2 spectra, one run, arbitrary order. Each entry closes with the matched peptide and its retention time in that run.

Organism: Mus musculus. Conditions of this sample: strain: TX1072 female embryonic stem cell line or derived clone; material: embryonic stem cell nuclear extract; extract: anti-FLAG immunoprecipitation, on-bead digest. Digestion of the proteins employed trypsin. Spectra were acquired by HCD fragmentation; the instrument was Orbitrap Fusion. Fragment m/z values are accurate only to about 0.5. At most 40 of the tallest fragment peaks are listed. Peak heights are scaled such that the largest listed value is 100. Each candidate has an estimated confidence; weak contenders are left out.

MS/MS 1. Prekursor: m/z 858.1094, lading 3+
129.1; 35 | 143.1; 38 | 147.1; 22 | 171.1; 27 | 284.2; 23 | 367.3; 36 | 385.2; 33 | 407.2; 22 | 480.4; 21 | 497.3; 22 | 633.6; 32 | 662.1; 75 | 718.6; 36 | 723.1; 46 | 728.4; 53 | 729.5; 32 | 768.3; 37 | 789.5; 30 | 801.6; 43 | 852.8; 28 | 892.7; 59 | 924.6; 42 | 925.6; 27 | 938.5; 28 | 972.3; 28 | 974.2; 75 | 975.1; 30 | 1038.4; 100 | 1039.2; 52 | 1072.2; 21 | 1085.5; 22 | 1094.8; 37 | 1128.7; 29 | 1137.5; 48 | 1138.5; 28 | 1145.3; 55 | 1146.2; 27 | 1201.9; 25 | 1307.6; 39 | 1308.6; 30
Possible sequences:
1. GILTLKYPIEHGIVTNWDDMEK, 0.99
Fragment matches:
m/z 1038.4: y8
m/z 974.2: y16++
m/z 662.1: b12++
m/z 892.7: y15++
m/z 1145.3: y19++
m/z 1039.2: y8 13C
m/z 1137.5: y9
m/z 723.1: y12++
m/z 801.6: y20+++
m/z 1307.6: y11
m/z 143.1: a2
m/z 768.3: b14++
m/z 1094.8: y18++
m/z 718.6: b13++
m/z 129.1: y1-H2O
m/z 385.2: b4
m/z 633.6: b11++
m/z 1308.6: y11 13C
m/z 789.5: b7
m/z 1128.7: b10
m/z 1138.5: y9 13C
m/z 171.1: b2
m/z 1201.9: y20++
m/z 284.2: b3
m/z 147.1: y1
m/z 407.2: y3
m/z 1085.5: y18-H2O++
m/z 480.4: b5-H2O
RT: 72.0 min

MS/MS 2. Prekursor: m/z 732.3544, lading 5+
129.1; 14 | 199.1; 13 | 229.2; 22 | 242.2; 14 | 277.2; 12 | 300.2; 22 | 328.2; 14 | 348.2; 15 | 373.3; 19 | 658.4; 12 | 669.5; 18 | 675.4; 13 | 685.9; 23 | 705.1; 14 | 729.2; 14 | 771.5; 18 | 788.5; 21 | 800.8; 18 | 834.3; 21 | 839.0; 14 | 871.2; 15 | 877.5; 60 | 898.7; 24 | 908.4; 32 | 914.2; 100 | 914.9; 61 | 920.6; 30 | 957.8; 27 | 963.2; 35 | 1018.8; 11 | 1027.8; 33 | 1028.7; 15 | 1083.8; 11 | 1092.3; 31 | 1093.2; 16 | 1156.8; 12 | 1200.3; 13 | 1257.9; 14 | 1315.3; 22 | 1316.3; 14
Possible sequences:
1. GGNVFEALIQDDSEEEEEEEENRVLKPAKPEK, 0.99
Fragment matches:
m/z 877.5: y22+++
m/z 963.2: y16++
m/z 1027.8: y17++
m/z 1092.3: y18++
m/z 957.8: y24+++
m/z 898.7: y15++
m/z 229.2: b3
m/z 300.2: a4
m/z 1315.3: y22++
m/z 834.3: y14++
m/z 788.5: b8
m/z 373.3: y3
m/z 800.8: y20+++
m/z 771.5: b8-NH3 or y19+++
m/z 669.5: y6
m/z 729.2: precursor-H2O^5
m/z 129.1: y1-H2O
m/z 1257.9: y21++
m/z 839.0: y21+++
m/z 705.1: y12++
m/z 328.2: b4
m/z 675.4: b7
m/z 1200.3: y20++
m/z 1156.8: y19++
m/z 658.4: b7-NH3
m/z 1018.8: y17-H2O++ or y26+++
RT: 60.2 min